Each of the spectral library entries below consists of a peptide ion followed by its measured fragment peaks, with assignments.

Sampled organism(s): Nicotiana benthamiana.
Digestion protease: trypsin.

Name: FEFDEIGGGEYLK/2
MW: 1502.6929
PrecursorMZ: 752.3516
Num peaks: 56
249.117 61
318.135 22
319.109 31
326.251 26
350.181 30
378.144 25
392.135 21
458.130 19
506.191 35
508.101 8
514.229 22
525.233 3
526.117 47
567.604 16
584.618 24
600.614 21
609.324 18 y(5)
620.270 18
621.309 23
623.319 17
627.144 3
650.618 16
653.021 3
660.058 4
660.293 11
665.593 21
666.353 28 y(6)
666.771 7
668.251 18 b(5)
668.345 18
678.297 14
702.326 33
710.416 24
722.997 9
723.363 100 y(7)
744.853 24
744.883 27
783.339 37
784.431 37
784.467 15
810.372 17
839.409 10
902.470 10
962.460 17
965.505 22 y(9)
999.518 26
1000.522 29
1060.443 14
1080.530 18 y(10)
1128.541 36
1130.555 20
1189.445 9
1227.580 31 y(11)
1253.616 10
1356.646 17 y(12)
1369.493 3
Confidence: 99%

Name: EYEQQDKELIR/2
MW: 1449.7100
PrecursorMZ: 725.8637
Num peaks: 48
384.265 1 y(3)-NH3
401.286 3 y(3)
404.145 3 b(3)-H2O
422.157 4 b(3)
507.270 7
515.289 2 y(8)++
530.329 4 y(4)
533.213 2
541.652 2
570.813 5 y(9)-H2O++
579.811 5 y(9)++
580.227 3
580.305 6
593.281 2
648.284 3
652.820 2 y(10)-NH3++
658.415 3 y(5)
658.438 2
660.260 2 b(5)-H2O
661.839 2
666.828 3
708.848 2
716.318 3
727.855 3
739.335 3
755.439 2 y(6)-H2O
756.435 3 y(6)-NH3
772.225 2
773.453 11 y(6)
773.485 1
778.365 2
901.512 8 y(7)
903.397 1 b(7)-H2O
934.282 2
971.470 2
997.400 2
1012.542 2 y(8)-NH3
1029.562 6 y(8)
1051.454 3
1141.584 1 y(9)-NH3
1146.508 2 b(9)-NH3
1159.628 2
1163.528 3 b(9)
1232.602 2
1276.573 1
1276.624 2 b(10)
1432.702 40
1450.719 100 parent
Confidence: 99%

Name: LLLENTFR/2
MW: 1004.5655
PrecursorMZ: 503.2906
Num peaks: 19
225.143 5
356.209 8
370.710 3
423.238 4 y(3)
424.239 5
481.269 5
482.229 7
500.281 3
532.298 6
537.283 17 y(4)
609.285 3
648.292 5
666.323 37 y(5)
762.398 4
766.419 3
779.291 3
779.406 100 y(6)
892.489 21 y(7)
992.530 4
Confidence: 99%